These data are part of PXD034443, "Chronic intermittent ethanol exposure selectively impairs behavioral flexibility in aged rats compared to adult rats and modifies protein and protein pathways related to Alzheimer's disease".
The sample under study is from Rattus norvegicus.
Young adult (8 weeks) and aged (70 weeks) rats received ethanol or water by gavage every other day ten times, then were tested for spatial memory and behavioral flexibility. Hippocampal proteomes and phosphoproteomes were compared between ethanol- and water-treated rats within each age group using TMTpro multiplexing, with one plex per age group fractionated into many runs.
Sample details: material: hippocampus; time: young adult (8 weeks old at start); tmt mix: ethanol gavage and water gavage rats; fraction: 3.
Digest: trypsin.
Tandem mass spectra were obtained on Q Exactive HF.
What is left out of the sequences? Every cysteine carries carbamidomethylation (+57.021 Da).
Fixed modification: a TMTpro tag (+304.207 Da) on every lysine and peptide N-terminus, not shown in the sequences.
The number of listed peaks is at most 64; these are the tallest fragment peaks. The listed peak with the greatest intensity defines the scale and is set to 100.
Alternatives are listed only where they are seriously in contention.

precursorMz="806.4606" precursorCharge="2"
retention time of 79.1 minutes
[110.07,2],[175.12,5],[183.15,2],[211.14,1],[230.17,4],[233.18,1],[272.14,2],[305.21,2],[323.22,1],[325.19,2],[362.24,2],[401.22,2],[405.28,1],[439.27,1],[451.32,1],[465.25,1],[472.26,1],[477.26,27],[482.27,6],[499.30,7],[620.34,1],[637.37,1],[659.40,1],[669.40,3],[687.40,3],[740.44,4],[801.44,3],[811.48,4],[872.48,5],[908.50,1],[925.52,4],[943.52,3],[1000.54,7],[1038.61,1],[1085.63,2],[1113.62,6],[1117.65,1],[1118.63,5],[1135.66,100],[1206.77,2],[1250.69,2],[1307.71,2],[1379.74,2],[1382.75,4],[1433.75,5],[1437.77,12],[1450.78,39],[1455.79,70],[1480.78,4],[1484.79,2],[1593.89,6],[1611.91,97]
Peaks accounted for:
175.12	y1
499.30	y4
669.40	y6
740.44	y7
811.48	y8
925.52	y9
1038.61	y10
1135.66	y11
1250.69	y12
362.24	b1
477.26	b2
687.40	b4
801.44	b5
872.48	b6
943.52	b7
1000.54	b8
1113.62	b9
272.14	y2-NH3
482.27	y4-NH3
908.50	y9-NH3
1118.63	y11-NH3
659.40	a4
1085.63	a9
1611.91	precursor
183.15	int(PL-CO)
211.14	int(PL)
325.19	int(PLN)
305.21	cleaved tag
Best hit: GDPLNAAGLPLNR
Match confidence: 0.99
PTMs: only the fixed ones
Formula: C64[13C]7H119N19[15N]2O21
Theoretical neutral mass: 1610.9065 Da
Precursor mass error: +0.1 ppm
Matched intensity: 65%
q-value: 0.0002
Observed mass: 1610.907 Da
Order not fixed by the main ion series: P10-N12